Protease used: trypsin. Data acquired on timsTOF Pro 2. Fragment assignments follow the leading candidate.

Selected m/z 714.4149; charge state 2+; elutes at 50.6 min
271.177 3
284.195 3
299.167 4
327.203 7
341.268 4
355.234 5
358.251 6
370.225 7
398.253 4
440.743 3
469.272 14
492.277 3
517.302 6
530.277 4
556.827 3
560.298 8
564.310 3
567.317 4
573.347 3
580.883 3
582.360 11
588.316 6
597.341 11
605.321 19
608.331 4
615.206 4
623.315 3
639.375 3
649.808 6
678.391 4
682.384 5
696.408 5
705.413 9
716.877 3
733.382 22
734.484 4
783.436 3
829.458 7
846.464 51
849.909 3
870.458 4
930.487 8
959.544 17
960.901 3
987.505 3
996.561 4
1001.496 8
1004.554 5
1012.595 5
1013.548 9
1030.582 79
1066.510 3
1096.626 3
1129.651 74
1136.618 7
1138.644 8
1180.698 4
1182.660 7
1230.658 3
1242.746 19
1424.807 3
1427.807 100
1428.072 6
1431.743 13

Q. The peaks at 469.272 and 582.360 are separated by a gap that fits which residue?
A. The spacing of 113.088 matches leucine or isoleucine (L/I), whose residue mass is 113.084.

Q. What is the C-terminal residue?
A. It is lysine (K).

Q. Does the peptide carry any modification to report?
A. No, there is none to report.

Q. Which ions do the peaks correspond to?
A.
1427.807	parent
1030.582	y9
1129.651	y10
846.464	y7
733.382	y6
1242.746	y11
605.321	y5
959.544	y8
469.272	b5
582.360	b6
1013.548	y9-NH3
705.413	parent-H2O 2+
355.234	ILQ internal
299.167	b3
271.177	a3
284.195	IVA internal

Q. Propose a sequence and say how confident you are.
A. GQIVAILQNKDTK
Confidence in the match: confident